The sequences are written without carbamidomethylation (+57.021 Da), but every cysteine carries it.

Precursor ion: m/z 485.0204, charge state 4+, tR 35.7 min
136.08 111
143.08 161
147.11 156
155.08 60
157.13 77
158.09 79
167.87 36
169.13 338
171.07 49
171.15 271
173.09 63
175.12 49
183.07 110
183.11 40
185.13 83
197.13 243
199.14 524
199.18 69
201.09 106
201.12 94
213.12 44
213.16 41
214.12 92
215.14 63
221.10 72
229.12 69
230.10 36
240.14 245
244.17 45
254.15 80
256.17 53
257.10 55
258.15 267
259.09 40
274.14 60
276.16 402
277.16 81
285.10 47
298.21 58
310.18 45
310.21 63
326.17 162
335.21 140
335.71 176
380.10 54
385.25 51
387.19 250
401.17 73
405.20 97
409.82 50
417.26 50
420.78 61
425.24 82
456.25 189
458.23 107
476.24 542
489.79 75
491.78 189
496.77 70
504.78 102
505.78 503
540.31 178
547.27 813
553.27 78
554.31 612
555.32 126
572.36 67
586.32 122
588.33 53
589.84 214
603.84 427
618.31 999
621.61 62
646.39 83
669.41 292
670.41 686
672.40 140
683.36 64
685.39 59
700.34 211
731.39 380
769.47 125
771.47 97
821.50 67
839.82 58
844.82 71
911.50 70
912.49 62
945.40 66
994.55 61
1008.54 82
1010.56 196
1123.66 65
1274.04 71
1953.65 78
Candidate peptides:
  KEEAKPVEVPVLAAAEEK | 99%
PTMs: none; Calculated monoisotopic mass: 1936.0517 Da; Precursor error: +0.4 ppm; Backbone bonds with an ion: 14 of 17; Protein match: Plasma membrane-associated cation-binding protein 2 (PCAP2, Q9LU05); Position in protein: 73-90
Identified fragments: AA internal (143.08) | y1 (147.11) | LA-CO internal (157.13) | PV-CO internal (169.13) | EA-CO internal (173.09) | LA internal (185.13) | PV internal (197.13) | EA internal (201.09) | VE-CO internal (201.12) | VL internal (213.16) | AAA internal (214.12) | b4-NH3 2+ (221.10) | VE internal (229.12) | y4-NH3 2+ (230.10) | b2-H2O (240.14) | LAA internal (256.17) | b2 (258.15) | EE internal (259.09) | y5 2+ (274.14) | y2 (276.16) | PVL internal (310.21) | PVE internal (326.17) | b3 (387.19) | y3 (405.20) | PVEV internal (425.24) | b8 2+ (456.25) | b4 (458.23) | y4 (476.24) | b9-H2O 2+ (496.77) | b9 2+ (505.78) | y5 (547.27) | b10 2+ (554.31) | b5 (586.32) | b11 2+ (603.84) | y6 (618.31) | y7 (731.39) | b8 (911.50) | b9 (1010.56)

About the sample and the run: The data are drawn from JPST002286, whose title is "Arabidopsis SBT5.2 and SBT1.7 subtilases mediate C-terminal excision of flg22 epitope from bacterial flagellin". The study sought Arabidopsis apoplastic proteases that cleave bacterial flagellin at the C-terminus of the flg22 epitope. Proteins secreted into submerged culture medium were separated by native two-dimensional electrophoresis, active gel pieces were found with a fluorescence-quenching substrate and identified by in-gel digestion proteomics. Flagellin digests made with medium from wild-type and subtilase mutant plants were compared, and the leaf apoplast proteome was compared with the submerged culture medium proteome. The protein sample was treated with trypsin for digestion. Fragmentation was carried out by HCD, with Q Exactive as the instrument.